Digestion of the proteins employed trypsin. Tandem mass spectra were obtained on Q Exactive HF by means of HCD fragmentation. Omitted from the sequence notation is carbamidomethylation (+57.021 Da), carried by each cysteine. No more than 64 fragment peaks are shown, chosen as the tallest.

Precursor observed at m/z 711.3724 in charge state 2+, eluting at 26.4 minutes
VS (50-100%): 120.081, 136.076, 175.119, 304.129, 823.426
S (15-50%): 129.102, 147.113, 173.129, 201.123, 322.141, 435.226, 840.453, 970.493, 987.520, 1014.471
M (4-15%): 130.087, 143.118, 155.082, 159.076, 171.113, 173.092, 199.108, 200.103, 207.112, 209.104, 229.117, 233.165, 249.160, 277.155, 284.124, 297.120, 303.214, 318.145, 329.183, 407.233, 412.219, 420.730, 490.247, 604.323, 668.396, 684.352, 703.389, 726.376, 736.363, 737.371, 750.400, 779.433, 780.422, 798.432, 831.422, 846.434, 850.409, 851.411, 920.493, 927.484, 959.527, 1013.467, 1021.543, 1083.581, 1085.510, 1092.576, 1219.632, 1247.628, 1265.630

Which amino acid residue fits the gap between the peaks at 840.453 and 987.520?
Gap of 147.067 observed, consistent with residue mass 147.068 for phenylalanine (F).

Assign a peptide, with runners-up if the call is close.
GTYIFPPRPSMR, near certain, 99%

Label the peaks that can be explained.
120.08  imm. F
136.08  imm. Y
159.08  b2
175.12  y1
249.16  YI-CO internal
277.16  YI internal
304.13  b3-H2O
322.14  b3
412.22  y7-NH3++
420.73  y7++
435.23  b4
490.25  y4
726.38  y6-NH3
823.43  y7-NH3
840.45  y7
970.49  y8-NH3
987.52  y8
1083.58  y9-NH3
1219.63  a11
1247.63  b11